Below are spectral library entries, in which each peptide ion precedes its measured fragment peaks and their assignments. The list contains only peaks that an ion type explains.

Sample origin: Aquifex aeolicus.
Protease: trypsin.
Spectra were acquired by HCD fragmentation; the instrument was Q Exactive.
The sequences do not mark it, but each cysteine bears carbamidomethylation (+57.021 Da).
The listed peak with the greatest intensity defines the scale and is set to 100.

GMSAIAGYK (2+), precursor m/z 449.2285
157.134 7 internal AI-CO
159.077 6 internal SA
161.074 48 a2
185.128 5 internal AI
189.070 22 b2
258.091 9 b3-H2O
272.160 6 internal SAI
276.102 4 b3
310.177 12 y2
329.129 5 b4-H2O
343.199 3 internal SAIA
346.193 3 y7-H2O 2+
367.198 25 y3
438.235 39 y4
440.227 4 parent-H2O 2+
551.321 26 y5
622.357 22 y6
691.378 3 y7-H2O
709.388 100 y7
Conf.: 99%

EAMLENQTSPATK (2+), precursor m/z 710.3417
201.087 58 b2
243.132 39 internal LE
248.162 40 y2
416.249 100 y4
604.331 42 y6
732.380 52 y7
975.467 97 y9
Conf.: 99%

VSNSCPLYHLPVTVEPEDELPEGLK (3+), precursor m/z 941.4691
159.113 5 y3 2+
173.129 7 internal VT-CO
187.108 6 b2
201.123 8 internal VT
202.082 7 internal SN
227.102 7 internal EP
251.150 4 internal HL
301.150 3 b3
317.218 6 y3
342.129 4 internal PED
370.173 3 b4-H2O
388.182 8 b4
414.215 5 internal LYH
471.173 4 internal EPED
526.285 5 y5-NH3
530.204 4 b5-H2O
543.313 53 y5
548.216 5 b5
563.785 40 y10 2+
584.260 5 internal PEDEL
586.281 4 b10 2+
624.352 17 internal PLYHL
656.398 10 y6
725.859 12 b13-H2O 2+
734.864 5 b13 2+
785.444 8 y7
900.466 15 y8
1029.514 9 y9
1058.478 7 b9
1126.562 100 y10
1138.096 8 y20 2+
1138.593 14 y20 2+ isotope
1171.552 19 b10
1237.598 9 y11-H2O
1255.606 23 y11
1268.616 4 b11
1354.675 8 y12
1367.671 8 b12
1450.708 5 b13-H2O
1455.729 11 y13
1468.728 5 b13
1567.787 4 b14
1651.844 22 y15
1696.833 11 b15
Conf.: 99%

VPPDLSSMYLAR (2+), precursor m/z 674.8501
157.133 2 internal LA-CO
169.134 23 a2
173.127 2 internal LS-CO
175.119 7 y1
185.093 2 internal PD-CO
185.128 3 internal LA
197.129 16 b2
201.123 3 internal LS
213.088 5 internal PD
229.118 3 internal DL
310.140 4 internal PPD
326.171 2 internal PDL
423.224 2 internal PPDL
567.785 2 y10-H2O 2+
576.791 15 y10 2+
616.316 2 y11-H2O 2+
625.316 100 y11 2+
653.344 2 y5
740.375 4 y6
827.405 12 b8
940.488 15 y8
1055.527 7 y9
1152.572 77 y10
1249.636 2 y11
Conf.: 99%

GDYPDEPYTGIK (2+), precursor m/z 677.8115
171.112 3 internal GI
173.056 5 b2
185.092 16 internal PD-CO
199.108 4 internal EP-CO
213.087 26 internal PD
227.102 8 internal EP
317.218 9 y3
336.120 5 b3
342.130 24 internal PDE
418.264 13 y4
419.194 5 internal PYTG
433.176 3 b4
501.249 9 y9-H2O 2+
510.256 92 y9 2+
532.277 4 internal PYTGI
591.789 12 y10 2+
789.417 13 y7-H2O
790.398 6 y7-NH3
807.424 32 y7
904.441 11 y8-H2O
922.451 51 y8
1001.496 4 y9-H2O
1019.503 100 y9
Conf.: 99%